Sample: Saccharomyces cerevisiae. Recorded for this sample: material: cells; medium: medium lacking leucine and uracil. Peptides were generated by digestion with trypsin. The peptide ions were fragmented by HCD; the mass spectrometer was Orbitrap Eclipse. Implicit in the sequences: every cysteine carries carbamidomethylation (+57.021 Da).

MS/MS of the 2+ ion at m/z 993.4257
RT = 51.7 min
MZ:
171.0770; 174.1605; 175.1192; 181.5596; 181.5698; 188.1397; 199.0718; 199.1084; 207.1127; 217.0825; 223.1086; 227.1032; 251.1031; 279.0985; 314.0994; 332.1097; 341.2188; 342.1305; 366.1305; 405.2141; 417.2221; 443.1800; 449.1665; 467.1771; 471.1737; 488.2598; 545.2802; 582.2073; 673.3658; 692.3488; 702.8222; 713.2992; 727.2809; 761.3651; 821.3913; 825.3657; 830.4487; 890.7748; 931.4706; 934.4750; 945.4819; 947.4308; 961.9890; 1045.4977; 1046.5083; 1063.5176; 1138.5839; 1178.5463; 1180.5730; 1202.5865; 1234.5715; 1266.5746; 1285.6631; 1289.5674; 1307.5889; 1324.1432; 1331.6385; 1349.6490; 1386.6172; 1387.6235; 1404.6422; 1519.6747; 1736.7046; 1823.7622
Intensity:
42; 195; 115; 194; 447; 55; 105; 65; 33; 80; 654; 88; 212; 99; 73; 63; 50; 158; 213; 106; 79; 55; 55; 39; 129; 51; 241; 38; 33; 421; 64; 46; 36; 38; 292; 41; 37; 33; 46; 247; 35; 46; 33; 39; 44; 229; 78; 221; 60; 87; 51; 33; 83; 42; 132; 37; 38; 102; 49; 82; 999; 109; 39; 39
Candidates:
1) SYDTDPEDELEFGANQR (99%)
Formula: C83H120N22O35 | Monoisotopic mass: 1984.8286 Da | Precursor mass error: +4.1 ppm | Protein: Ino eighty subunit 1 (IES1, P43579) | Protein positions: 443-459 | Protein's organism: Saccharomyces cerevisiae | Neutral mass: 1984.837 Da
Annotation: y1 = 175.1192; DT-18 internal = 199.0718; PE-28 internal = 199.1084; DT internal = 217.0825; a2 = 223.1086; PE internal = 227.1032; b2 = 251.1031; YD internal = 279.0985; DTD-18 internal = 314.0994; DTD internal = 332.1097; DPE internal = 342.1305; b3 = 366.1305; y3 = 417.2221; TDPE internal = 443.1800; b4-18 = 449.1665; b4 = 467.1771; PEDE internal = 471.1737; y4 = 488.2598; y5 = 545.2802; b5 = 582.2073; y6 = 692.3488; y12^2+ = 702.8222; PEDELE internal = 713.2992; y7 = 821.3913; y8 = 934.4750; y9 = 1063.5176; y10 = 1178.5463; y11-18 = 1289.5674; y11 = 1307.5889; y12-17 = 1387.6235; y12 = 1404.6422; y13 = 1519.6747